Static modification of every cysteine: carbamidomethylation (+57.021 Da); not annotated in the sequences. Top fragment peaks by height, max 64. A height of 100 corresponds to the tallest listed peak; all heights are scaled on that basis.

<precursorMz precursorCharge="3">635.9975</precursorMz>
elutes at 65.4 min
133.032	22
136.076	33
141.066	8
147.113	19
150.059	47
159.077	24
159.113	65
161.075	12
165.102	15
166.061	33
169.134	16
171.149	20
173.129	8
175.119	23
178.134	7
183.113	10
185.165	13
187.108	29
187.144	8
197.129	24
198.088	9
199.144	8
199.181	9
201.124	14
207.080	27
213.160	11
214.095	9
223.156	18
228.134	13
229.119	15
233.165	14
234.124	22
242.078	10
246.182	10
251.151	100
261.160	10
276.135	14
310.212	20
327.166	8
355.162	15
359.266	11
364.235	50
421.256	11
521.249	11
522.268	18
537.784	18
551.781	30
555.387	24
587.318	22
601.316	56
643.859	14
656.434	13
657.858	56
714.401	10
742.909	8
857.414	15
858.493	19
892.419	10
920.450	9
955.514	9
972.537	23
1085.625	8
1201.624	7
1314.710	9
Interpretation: FQEHGHRPIVLIGGGTGM (confidence 99%)
Mods: none; Molecular formula: C84H132N26O23S; Calculated mass: 1904.9679 Da; Precursor error: +1.4 ppm; Bonds covered: 9 of 17; Source protein: Tyrosine--tRNA ligase (tyrS, Q99TD5); Protein positions: 60-77
Matched peaks:
ion	m/z
y1	150.059
y2	207.080
IGG internal	228.134
b2	276.135
PIV internal	310.212
b9²⁺	551.781
b10²⁺	601.316
b11²⁺	657.858
b12²⁺	714.401
b13²⁺	742.909
b7	892.419
b10	1201.624
b11	1314.710

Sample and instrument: The sample analysed here came from Staphylococcus aureus. The sample: strain: SA191REV (sequence type 239); material: cells; medium: LB. The digest was prepared with trypsin. The instrument was Q Exactive HF.